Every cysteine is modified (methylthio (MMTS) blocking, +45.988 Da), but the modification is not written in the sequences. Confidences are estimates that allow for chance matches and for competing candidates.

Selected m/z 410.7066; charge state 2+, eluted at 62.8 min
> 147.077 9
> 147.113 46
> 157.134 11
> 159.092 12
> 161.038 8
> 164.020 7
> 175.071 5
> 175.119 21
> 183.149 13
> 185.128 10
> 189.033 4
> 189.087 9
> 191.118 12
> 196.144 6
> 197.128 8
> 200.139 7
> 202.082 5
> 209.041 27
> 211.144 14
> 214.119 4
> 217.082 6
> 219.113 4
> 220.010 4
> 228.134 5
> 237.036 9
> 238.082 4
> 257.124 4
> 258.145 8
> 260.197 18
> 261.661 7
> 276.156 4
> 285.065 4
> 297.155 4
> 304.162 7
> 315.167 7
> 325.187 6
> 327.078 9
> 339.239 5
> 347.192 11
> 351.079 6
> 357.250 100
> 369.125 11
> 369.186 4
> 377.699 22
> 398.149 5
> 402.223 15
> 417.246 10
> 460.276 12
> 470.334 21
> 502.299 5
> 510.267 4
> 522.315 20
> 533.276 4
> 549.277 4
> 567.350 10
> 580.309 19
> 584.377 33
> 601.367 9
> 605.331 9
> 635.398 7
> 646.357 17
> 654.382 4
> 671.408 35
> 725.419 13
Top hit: CSNLPLK
Confidence in the match: 0.99
Close rivals: none in contention
PTMs: only the fixed ones
Monoisotopic mass: 819.3983 Da
Mass error: +0.4 ppm
Measured neutral mass: 819.399 Da
Residues the ladder does not order: none
Annotated peaks: 147.11 y(1), 260.20 y(2), 357.25 y(3), 470.33 y(4), 584.38 y(5), 671.41 y(6), 237.04 b(2), 351.08 b(3), 339.24 y(3)-H2O, 567.35 y(5)-NH3, 654.38 y(6)-NH3, 209.04 a(2), 183.15 internal LP-CO, 200.14 internal NL-CO, 202.08 internal SN, 211.14 internal LP, 228.13 internal NL, 297.16 internal SNL-H2O, 315.17 internal SNL, 325.19 internal NLP

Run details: Sample organism: Mus musculus. Experimental condition: strain: TSGFP trophoblast stem cell line; material: trophoblast stem cells; genotype: Tbl1x-3xFlag overexpression; treatment: PD0325901; dose: 3 µM; extract: anti-FLAG co-immunoprecipitation of nuclear extract, on-bead digest; method: Orbitrap Fusion Lumos. Enzyme used for proteolysis: trypsin. The experiment used HCD for fragmentation.